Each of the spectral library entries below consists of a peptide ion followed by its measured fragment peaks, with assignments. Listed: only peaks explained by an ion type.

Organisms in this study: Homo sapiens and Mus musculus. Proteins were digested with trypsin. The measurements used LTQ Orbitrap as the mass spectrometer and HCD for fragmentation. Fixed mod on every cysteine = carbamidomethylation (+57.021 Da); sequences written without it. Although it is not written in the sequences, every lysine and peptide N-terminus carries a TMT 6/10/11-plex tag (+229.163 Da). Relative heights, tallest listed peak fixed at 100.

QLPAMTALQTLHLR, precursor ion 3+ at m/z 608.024
110.071 | 17 "Imm-H"
175.119 | 18 "y1"
230.170 | 46 "cleaved tag"
251.150 | 7 "int(LH)"
288.203 | 8 "y2"
358.229 | 28 "b1"
408.235 | 9 "y3-17"
425.261 | 13 "y3"
443.321 | 8 "a2"
471.313 | 68 "b2"
538.345 | 12 "y4"
611.408 | 11 "a4"
639.400 | 100 "b4"
742.450 | 10 "a5"
749.441 | 6 "y6-18"
750.425 | 11 "y6-17"
767.452 | 37 "y6"
770.442 | 29 "b5"
853.479 | 12 "b6-18"
871.490 | 13 "b6"
880.535 | 25 "y7"
942.528 | 14 "b7"
951.572 | 17 "y8"
1052.620 | 13 "y9"
Confidence: 99%

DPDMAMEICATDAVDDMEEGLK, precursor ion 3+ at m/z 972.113
133.043 | 10 "Imm-C(cam)"
187.071 | 4 "int(DA)"
204.080 | 8 "int(CA-28)"
217.081 | 5 "int(TD)"
230.170 | 43 "cleaved tag"
232.074 | 11 "int(CA)"
233.095 | 3 "int(ME-28)"
261.090 | 14 "int(ME)"
270.108 | 4 "int(ATD-18)"
274.121 | 5 "int(IC)"
288.118 | 9 "int(ATD)"
315.111 | 9 "int(CAT-18)"
330.129 | 5 "int(VDD)"
333.122 | 6 "int(CAT)"
345.197 | 30 "b1"
376.275 | 68 "y1"
448.149 | 6 "int(CATD)"
489.359 | 16 "y2"
546.380 | 46 "y3"
557.276 | 42 "b3"
657.413 | 4 "y4-18"
660.321 | 5 "a4"
675.423 | 24 "y4"
688.316 | 35 "b4"
731.358 | 12 "a5"
759.353 | 95 "b5"
786.455 | 4 "y5-18"
804.465 | 15 "y5"
862.398 | 8 "a6"
890.393 | 53 "b6"
935.506 | 13 "y6"
991.441 | 16 "a7"
1019.436 | 100 "b7"
1050.532 | 9 "y7"
1104.522 | 4 "a8"
1132.519 | 30 "b8"
1165.558 | 21 "y8"
1264.626 | 8 "y9"
1292.549 | 7 "b9"
Confidence: 99%

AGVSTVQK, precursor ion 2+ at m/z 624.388
230.170 | 100 "cleaved tag"
273.212 | 8 "a1"
301.207 | 8 "b1"
358.229 | 15 "b2"
376.276 | 27 "y1"
429.302 | 11 "a3"
457.297 | 12 "b3"
487.307 | 3 "y2-17"
504.334 | 14 "y2"
544.329 | 11 "b4"
603.402 | 7 "y3"
617.381 | 6 "a5"
627.366 | 5 "b5-18"
645.376 | 15 "b5"
704.449 | 5 "y4"
716.449 | 4 "a6"
726.432 | 3 "b6-18"
744.443 | 9 "b6"
791.481 | 11 "y5"
872.503 | 6 "b7"
947.570 | 7 "y7"
Confidence: 99%

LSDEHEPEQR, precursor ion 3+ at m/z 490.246
110.071 | 88 "Imm-H"
158.092 | 8 "y1-17"
175.119 | 25 "y1"
199.107 | 5 "int(EP-28)"
209.092 | 4 "int(EP-18)"
227.102 | 8 "int(EP)"
230.170 | 18 "cleaved tag"
239.113 | 6 "int(EH-28)"
249.098 | 15 "int(EH-18)"
265.140 | 3 "y4^2"
267.108 | 15 "int(EH)"
286.151 | 11 "y2-17"
303.177 | 39 "y2"
315.259 | 6 "a1"
343.254 | 11 "b1"
355.161 | 7 "int(PEQ)"
406.210 | 9 "b5^2"
414.209 | 3 "y3-18"
430.286 | 7 "b2"
432.220 | 6 "y3"
470.731 | 3 "b6^2"
512.245 | 10 "y4-17"
527.302 | 3 "b3-18"
529.272 | 82 "y4"
545.313 | 100 "b3"
640.303 | 8 "y5-18"
646.360 | 31 "a4"
656.345 | 3 "b4-18"
658.313 | 15 "y5"
674.354 | 84 "b4"
783.418 | 4 "a5"
795.372 | 3 "y6"
811.413 | 4 "b5"
Confidence: 99%